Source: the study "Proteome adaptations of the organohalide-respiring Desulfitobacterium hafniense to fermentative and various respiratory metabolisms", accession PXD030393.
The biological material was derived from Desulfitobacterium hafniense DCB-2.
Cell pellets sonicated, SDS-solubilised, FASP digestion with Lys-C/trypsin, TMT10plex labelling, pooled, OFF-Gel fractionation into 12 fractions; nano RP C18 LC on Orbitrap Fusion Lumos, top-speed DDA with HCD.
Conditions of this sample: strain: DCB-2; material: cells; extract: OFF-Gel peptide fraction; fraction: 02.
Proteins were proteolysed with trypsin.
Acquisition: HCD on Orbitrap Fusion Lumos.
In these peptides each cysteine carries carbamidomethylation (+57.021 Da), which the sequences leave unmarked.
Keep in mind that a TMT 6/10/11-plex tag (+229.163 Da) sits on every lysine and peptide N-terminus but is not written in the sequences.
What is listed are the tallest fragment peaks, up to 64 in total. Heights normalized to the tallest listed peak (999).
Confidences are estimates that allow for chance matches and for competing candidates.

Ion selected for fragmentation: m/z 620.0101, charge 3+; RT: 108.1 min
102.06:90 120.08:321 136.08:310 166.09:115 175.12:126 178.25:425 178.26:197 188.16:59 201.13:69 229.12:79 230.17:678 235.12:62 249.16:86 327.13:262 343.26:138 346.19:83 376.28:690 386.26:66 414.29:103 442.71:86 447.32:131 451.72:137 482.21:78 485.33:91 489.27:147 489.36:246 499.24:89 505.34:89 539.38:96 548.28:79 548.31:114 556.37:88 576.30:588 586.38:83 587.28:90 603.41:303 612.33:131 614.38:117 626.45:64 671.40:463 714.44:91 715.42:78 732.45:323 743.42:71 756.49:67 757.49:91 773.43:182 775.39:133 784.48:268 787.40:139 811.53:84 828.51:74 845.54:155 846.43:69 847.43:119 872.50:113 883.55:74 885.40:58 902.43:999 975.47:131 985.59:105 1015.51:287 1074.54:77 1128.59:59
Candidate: IAAEGIVEAYIH(+15.99)GGGR
Conf.: probable, 90%
Alternatives: -
Elemental formula: C79[13C]4H133N22[15N]O25
Monoisotopic mass: 1856.9948 Da
Precursor mass error: +7.4 ppm
Explained intensity: 31%
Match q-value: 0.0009
Protein match: Elongation factor Ts (tsf, B8FRG4)
Protein positions: 56-71
Taxon: Desulfitobacterium hafniense
Neutral mass: 1857.008 Da
Order taken from the database: none
Peaks accounted for:
230.17 intact tag
671.40 b5
136.08 immonium Y
784.48 b6
343.26 b1
775.39 y7
612.33 y6
975.47 y9
175.12 y1
614.38 b4
414.29 b2
485.33 b3
102.06 immonium E
499.24 y5
346.19 y4
586.38 a4
482.21 y5-NH3
1074.54 y10
883.55 b7
846.43 y8
756.49 a6